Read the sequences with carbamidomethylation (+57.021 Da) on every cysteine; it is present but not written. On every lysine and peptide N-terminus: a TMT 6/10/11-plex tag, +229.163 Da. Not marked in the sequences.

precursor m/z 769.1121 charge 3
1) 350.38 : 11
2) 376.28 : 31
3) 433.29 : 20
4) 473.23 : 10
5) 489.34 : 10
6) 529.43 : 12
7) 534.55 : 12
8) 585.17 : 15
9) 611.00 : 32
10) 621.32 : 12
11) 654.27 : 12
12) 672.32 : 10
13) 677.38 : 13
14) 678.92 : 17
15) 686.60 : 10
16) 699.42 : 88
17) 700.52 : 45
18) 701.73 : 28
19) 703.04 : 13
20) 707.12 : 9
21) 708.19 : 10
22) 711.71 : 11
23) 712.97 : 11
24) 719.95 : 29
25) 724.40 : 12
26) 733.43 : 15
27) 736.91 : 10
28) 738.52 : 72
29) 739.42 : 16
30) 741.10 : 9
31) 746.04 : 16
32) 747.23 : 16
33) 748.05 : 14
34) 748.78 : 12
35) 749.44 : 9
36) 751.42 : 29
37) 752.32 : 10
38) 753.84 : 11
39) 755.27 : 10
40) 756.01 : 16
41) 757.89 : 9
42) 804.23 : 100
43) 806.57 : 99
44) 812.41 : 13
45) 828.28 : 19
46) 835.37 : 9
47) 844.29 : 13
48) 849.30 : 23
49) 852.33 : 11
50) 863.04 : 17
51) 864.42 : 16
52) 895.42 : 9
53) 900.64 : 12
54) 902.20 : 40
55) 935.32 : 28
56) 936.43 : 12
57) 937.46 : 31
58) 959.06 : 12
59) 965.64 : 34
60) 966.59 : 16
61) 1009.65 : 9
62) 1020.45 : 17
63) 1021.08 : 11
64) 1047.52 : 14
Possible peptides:
1. DVVETQVGYSWLPLLK | 0.90
Molecular formula: C103[13C]8H175N21[15N]2O29
Monoisotopic mass: 2304.3135 Da
Intensity explained: 36%
Backbone bonds with an ion: 8 of 15
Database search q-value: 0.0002
Assignments: 376.28 y1+, 489.34 y2+, 529.43 b8++, 611.00 b9++, 654.27 b10++ or b4-H2O+, 672.32 b4+, 699.42 y4+, 700.52 y4+ isotope, 703.04 y10++, 738.52 b11-H2O++, 804.23 b12++, 812.41 y5+, 965.64 b15++

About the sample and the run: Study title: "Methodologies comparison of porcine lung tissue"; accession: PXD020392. Species sampled: Sus scrofa domesticus. Recorded for this sample: material: lung tissue; tmt mix: control and hydrogen sulfide inhalation lung samples; fraction: fraction 4. For digestion, trypsin was used. The fragmentation method was CID, and the measurements were made on Orbitrap Fusion Lumos. Fragment masses are of low resolution, good to about 0.5 m/z.